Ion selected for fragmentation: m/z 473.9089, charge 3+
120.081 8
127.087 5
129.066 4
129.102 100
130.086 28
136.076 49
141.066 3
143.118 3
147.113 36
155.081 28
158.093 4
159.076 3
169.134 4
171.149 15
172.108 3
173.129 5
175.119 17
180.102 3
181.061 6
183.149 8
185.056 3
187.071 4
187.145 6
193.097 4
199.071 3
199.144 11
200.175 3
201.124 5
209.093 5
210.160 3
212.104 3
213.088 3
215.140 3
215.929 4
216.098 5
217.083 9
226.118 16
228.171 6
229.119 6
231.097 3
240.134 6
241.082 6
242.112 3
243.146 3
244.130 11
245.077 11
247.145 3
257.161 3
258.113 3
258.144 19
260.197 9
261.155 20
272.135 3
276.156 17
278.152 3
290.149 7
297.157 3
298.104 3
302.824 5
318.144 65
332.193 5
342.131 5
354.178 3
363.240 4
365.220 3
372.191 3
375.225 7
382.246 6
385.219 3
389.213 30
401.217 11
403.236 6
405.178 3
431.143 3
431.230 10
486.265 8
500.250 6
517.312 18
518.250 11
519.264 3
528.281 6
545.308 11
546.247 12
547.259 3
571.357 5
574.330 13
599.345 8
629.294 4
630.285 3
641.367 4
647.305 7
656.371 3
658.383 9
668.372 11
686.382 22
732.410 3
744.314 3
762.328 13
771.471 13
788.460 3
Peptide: KVPGYLDEEGANK
Assignment confidence: near certain
Alternative assignments: none in contention
Modified residues: none
Bond coverage: 10 of 12
Source protein: Glucose-6-phosphate 1-dehydrogenase (zwf, B4EVU4)
Location: 297-309
Organism: Proteus mirabilis
Neutral mass: 1418.705 Da
Residues the ladder does not order: K1-V2, P3-G4
Peak assignments: y1-H2O 129.102, internal PGY 318.144, imm Y 136.076, y1 147.113, y4 389.213, y1-NH3 130.086, y2 261.155, a5 517.312, y7 762.328, y2-NH3 244.130, y5 518.250, b5 545.308, internal PGYL 431.230, b6 658.383, y6 647.305, b4 382.246, y5-H2O 500.250, b5-NH3 528.281, b2 228.171, y3 332.193, y6-H2O 629.294, b6-NH3 641.367, y2-H2O 243.146, b4-NH3 365.220, a2 200.175, b2-H2O 210.160, y4-NH3 372.191, y7-H2O 744.314, internal DEEG 431.143

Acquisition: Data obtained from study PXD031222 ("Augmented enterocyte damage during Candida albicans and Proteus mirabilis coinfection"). Species in the dataset: Candida albicans and Proteus mirabilis HI4320. The sample: strain: HI4320; medium: KBM cell culture medium; treatment: none (unconditioned medium); time: 5 h. The proteins had been digested by trypsin. Recorded on Q Exactive HF.